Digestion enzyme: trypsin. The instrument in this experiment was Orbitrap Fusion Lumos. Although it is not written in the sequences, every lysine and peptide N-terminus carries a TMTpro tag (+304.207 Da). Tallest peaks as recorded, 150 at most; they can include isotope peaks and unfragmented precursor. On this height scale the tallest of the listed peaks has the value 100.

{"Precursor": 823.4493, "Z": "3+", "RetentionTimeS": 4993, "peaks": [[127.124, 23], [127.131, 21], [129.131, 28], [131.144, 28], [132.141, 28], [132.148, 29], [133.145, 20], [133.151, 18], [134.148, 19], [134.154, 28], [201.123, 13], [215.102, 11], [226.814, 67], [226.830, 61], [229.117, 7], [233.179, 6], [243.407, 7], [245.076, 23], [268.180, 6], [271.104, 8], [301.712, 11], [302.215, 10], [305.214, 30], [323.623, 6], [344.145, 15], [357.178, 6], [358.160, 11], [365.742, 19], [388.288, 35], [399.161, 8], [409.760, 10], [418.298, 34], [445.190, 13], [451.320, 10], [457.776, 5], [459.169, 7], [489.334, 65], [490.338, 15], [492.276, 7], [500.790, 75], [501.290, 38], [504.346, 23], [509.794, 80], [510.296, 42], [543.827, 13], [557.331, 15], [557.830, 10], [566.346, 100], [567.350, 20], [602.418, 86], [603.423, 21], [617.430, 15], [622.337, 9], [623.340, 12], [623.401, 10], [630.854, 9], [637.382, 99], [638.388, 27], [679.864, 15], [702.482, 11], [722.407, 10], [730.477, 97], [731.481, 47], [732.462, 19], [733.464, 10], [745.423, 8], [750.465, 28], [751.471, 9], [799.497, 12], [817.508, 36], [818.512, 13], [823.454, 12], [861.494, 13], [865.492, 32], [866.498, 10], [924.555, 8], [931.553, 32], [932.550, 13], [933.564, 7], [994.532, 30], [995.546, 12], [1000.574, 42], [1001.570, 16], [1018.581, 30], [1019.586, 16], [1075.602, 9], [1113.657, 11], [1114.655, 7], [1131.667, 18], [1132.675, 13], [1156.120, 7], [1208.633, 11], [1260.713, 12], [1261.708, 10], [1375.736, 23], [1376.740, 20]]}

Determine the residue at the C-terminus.
D = aspartate.

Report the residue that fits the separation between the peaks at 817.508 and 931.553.
The gap comes to 114.045. The residue that fits is asparagine (N), residue mass 114.043.

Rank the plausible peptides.
LALQSNSLEDVEDLAKD (0.99)

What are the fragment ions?
127.12 tag reporter, 127.13 tag reporter, 129.13 tag reporter, 131.14 tag reporter, 132.14 tag reporter, 132.15 tag reporter, 133.15 tag reporter, 133.15 tag reporter, 134.15 tag reporter, 134.15 tag reporter, 201.12 int(SL), 215.10 int(DV), 229.12 int(VE), 245.08 int(ED), 305.21 whole tag, 344.15 int(EDV), 358.16 int(LED), 418.30 b1, 445.19 int(SLED), 459.17 int(DVED), 489.33 b2, 490.34 b2+i, 504.35 int(AK), 566.35 y2, 567.35 y2+i, 602.42 b3, 603.42 b3+i, 617.43 int(LAK), 637.38 y3, 638.39 y3+i, 702.48 a4, 730.48 b4, 731.48 b4+i, 732.46 y4-H2O, 733.46 y4-H2O+i, 750.47 y4, 751.47 y4+i, 799.50 b5-H2O, 817.51 b5, 818.51 b5+i, 823.45 p^3, 865.49 y5, 866.50 y5+i, 931.55 b6, 932.55 b6+i, 994.53 y6, 1000.57 b7-H2O, 1001.57 b7-H2O+i, 1018.58 b7, 1019.59 b7+i, 1075.60 y7-H2O, 1113.66 b8-H2O, 1114.66 b8-H2O+i, 1131.67 b8, 1132.68 b8+i, 1208.63 y8, 1260.71 b9, 1261.71 b9+i, 1375.74 b10, 1376.74 b10+i

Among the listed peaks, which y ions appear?
y2, y3, y4, y5, y6 and y8.

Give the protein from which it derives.
TolQ protein (tolQ, Q6MQI9), residues 55 to 71.

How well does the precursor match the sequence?
The m/z should be 823.4507 in theory, so the error is -1.7 ppm.